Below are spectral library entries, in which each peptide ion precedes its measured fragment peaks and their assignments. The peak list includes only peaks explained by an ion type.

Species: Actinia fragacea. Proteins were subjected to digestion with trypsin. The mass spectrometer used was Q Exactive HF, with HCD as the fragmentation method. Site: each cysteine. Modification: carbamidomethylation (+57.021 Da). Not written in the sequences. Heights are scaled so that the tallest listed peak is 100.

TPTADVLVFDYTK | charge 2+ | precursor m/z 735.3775
120.081 28 immonium F
129.102 35 y1-H2O
130.086 26 y1-NH3
136.075 57 immonium Y
145.097 16 int TA-CO
147.112 29 y1
171.112 100 a2
173.091 21 int TA
181.097 28 b2-H2O
199.107 93 b2
248.160 34 y2
270.143 12 int PTA
282.143 14 b3-H2O
288.118 17 int TAD
300.154 25 b3
353.180 22 b4-H2O
362.172 12 int VFD
385.170 33 int PTAD
387.187 13 int TADV
411.223 43 y3
484.238 21 int PTADV
486.218 38 b5
526.248 28 y4
585.283 15 b6
597.318 13 int PTADVL
673.316 62 y5
684.851 17 y12²⁺
726.371 16 precursor-H2O²⁺
772.384 54 y6
885.468 78 y7
984.543 50 y8
1099.562 83 y9
1170.600 61 y10
1253.630 13 y11-H2O
1271.647 68 y11
Conf.: near certain, 99%

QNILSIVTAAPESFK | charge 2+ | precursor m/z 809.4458
101.071 27 a1
225.098 39 b2-H2O
243.107 82 b2
314.134 18 int PES
338.180 22 b3-H2O
339.165 46 b3-NH3
356.192 60 b3
469.274 19 b4
538.297 20 b5-H2O
607.305 100 y5
678.341 48 y6
749.377 34 y7
800.435 24 precursor-H2O²⁺
850.426 61 y8
949.496 81 y9
1062.574 33 y10
1149.607 86 y11
1262.689 49 y12
Conf.: near certain, 99%

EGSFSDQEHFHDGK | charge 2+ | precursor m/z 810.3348
110.071 23 immonium H
120.081 99 immonium F
129.102 41 y1-H2O
130.086 10 y1-NH3
147.112 17 y1
169.060 16 b2-H2O
186.123 11 y2-H2O
187.071 23 b2
204.134 95 y2
230.112 55 int QE-CO
253.092 24 int HD
256.092 43 b3-H2O
258.108 12 int QE
274.102 33 b3
285.134 13 int HF
319.160 69 y3
331.123 13 int SDQ
403.159 19 b4-H2O
438.207 13 y4-H2O
456.218 63 y4
600.254 25 y10²⁺
603.285 43 y5
708.794 13 y12-NH3²⁺
740.343 46 y6
745.812 12 y13²⁺
801.328 82 precursor-H2O²⁺
801.831 100 precursor-H2O²⁺ isotope
869.385 27 y7
980.416 26 y8-NH3
997.442 36 y8
1112.468 39 y9
1164.458 18 b10
1199.502 77 y10
1346.568 13 y11
Conf.: near certain, 99%